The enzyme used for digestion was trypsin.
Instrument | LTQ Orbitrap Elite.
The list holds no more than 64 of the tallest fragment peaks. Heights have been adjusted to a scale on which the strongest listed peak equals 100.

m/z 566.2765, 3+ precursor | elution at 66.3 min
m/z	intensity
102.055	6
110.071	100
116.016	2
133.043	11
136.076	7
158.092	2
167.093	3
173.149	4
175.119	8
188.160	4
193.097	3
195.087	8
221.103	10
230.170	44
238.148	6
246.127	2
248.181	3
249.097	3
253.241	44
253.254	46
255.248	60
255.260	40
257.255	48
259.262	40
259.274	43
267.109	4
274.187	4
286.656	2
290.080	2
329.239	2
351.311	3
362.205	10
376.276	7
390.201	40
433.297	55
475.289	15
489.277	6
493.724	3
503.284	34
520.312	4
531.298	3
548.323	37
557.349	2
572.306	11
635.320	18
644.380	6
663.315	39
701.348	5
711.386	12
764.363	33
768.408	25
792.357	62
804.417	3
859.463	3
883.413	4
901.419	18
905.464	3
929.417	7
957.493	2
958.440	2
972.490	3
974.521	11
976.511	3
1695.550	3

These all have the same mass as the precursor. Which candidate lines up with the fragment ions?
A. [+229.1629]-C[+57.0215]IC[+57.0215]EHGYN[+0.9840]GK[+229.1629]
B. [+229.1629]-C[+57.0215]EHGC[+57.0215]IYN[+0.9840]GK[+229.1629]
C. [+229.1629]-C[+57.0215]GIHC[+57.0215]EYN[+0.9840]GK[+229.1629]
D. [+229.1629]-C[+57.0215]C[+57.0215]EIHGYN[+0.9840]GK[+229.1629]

Answer: A
A count of matched b and y ions gives 12 for A, 6 for B, 6 for C and 10 for D.

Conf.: 0.99
Annotated peaks:
immonium H 110.071
b(4) 792.357
y(2) 433.297
tag ion 230.170
b(1) 390.201
b(3) 663.315
y(3) 548.323
b(2) 503.284
a(4) 764.363
y(5) 768.408
a(3) 635.320
a(5) 901.419
a(2) 475.289
y(4) 711.386
immonium C(cam) 133.043
a(1) 362.205
int(HG) 195.087
immonium Y 136.076
b(5) 929.417
y(1) 376.276
immonium E 102.055
int(EH) 267.109
y(3)-17 531.298
int(HG-28) 167.093
b(6)^2 493.724
int(EH-18) 249.097
y(6) 905.464
int(C[+57.0215]E) 290.080